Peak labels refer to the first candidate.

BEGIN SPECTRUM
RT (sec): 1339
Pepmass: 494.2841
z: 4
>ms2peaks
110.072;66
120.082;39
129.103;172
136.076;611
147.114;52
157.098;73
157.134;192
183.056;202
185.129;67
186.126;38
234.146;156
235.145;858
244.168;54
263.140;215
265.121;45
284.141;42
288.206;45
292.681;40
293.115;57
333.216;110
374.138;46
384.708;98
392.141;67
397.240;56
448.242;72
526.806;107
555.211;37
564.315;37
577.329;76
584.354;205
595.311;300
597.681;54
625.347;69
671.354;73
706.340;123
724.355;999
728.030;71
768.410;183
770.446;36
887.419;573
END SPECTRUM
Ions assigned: 584.354 y6, 292.681 y6 2+, 526.806 y10 2+, 577.329 y11 2+, 625.347 b6, 157.098 a2
Candidate: SPIGRNPVTPWGKPALGAR
Assignment confidence: tentative
Close rivals: none in contention
Measured neutral mass: 1973.107 Da
Likely also present: VYEFDVSK, charge 2, m/z 493.75; its peaks: 147.114 y1, 234.146 y2, 263.140 b2, 333.216 y3, 448.242 y4, 595.311 y5, 724.355 y6, 887.419 y7

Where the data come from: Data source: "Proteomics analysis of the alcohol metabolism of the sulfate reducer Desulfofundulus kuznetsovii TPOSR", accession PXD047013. Species: Desulfofundulus sp. TPOSR. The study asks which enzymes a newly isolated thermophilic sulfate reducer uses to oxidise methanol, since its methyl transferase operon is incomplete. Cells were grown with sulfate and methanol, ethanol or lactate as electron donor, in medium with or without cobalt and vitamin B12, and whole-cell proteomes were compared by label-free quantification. Conditions of this sample: strain: TPOSR (DSM 110707); genome: GCF_011393055.1; material: cells; treatment: lactate (20 mM) as electron donor; time: mid-exponential phase. Proteins were proteolysed with trypsin. Instrument: Orbitrap Exploris 480; fragmentation: HCD.